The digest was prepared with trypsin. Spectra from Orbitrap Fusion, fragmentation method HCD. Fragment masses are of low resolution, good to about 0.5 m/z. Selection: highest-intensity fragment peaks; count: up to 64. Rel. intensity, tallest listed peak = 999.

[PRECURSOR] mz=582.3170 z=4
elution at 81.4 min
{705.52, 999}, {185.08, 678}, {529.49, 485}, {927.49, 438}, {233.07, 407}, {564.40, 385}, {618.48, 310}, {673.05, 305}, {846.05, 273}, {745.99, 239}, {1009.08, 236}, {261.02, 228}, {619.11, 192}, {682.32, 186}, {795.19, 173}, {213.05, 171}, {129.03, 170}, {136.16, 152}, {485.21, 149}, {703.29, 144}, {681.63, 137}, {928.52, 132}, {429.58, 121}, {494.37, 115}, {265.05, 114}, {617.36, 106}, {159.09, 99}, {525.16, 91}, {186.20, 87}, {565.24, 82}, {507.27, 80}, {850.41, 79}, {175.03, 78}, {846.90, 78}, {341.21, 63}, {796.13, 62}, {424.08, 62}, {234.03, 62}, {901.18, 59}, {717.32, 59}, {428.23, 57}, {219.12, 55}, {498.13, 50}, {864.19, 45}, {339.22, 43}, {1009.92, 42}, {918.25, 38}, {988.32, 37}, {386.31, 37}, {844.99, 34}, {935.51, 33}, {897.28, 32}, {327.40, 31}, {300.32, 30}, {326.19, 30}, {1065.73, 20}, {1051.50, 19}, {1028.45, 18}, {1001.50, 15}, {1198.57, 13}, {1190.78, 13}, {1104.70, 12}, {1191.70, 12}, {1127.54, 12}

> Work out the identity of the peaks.
136.16 immonium Y, 175.03 y1, 185.08 a2, 213.05 b2, 265.05 y4^2, 386.31 y6^2, 428.23 y3, 494.37 y8^2, 529.49 y4, 564.40 y14^3, 617.36 y10^2, 619.11 y15^3, 673.05 y16^3 or y11-H2O^2, 682.32 y11^2, 705.52 y17^3, 745.99 y12^2, 795.19 y13^2, 846.05 y14^2, 927.49 y15^2, 1009.08 y16^2

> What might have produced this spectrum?
#1 LVPYYTVKEFVESLETPRR: near certain, 99%

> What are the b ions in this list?
b2.

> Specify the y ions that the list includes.
y1, y3, y4, y6, y8, y10, y11, y12, y13, y14, y15, y16 and y17.

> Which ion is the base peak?
That's y17^3 at m/z 705.52, in other words the last 17 residues (PYYTVKEFVESLETPRR), charge 3+.